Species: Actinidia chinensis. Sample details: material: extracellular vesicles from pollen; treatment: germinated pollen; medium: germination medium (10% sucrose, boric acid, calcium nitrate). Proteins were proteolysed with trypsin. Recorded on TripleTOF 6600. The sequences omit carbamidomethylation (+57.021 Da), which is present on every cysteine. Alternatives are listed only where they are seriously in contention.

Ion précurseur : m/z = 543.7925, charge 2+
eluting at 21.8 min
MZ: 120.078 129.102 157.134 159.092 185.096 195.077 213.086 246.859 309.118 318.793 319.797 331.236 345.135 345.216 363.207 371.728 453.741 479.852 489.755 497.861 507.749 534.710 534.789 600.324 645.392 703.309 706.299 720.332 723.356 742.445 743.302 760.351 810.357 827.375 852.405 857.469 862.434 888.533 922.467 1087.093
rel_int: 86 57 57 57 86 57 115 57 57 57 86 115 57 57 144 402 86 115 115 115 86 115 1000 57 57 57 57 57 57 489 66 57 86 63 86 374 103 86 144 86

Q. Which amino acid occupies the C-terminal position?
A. K = lysine.

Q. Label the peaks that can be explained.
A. 331.236 is y3 +ALK, 645.392 is y6 +NSL, 742.445 is y7 +P, 371.728 is y7²⁺, 857.469 is y8 +D, 345.135 is b3 +QTD, 827.375 is b8, 129.102 is y1-H2O, 363.207 is y7-NH3²⁺, 213.086 is b2-NH3, 810.357 is b8-NH3, 922.467 is b9-H2O, 534.789 is precursor-H2O²⁺

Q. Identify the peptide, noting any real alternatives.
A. QTDPNSLALK
Est. probability: 99%

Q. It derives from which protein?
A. Importin-5 like (CEY00_Acc26114, A0A2R6PQQ7), residues 51 to 60 (shared; other genes: 3).

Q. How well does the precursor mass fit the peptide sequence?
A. theoretical_mz=543.7931; error=-1.1 ppm.

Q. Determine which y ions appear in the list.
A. y3, y6, y7 and y8.

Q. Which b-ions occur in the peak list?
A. b3 and b8.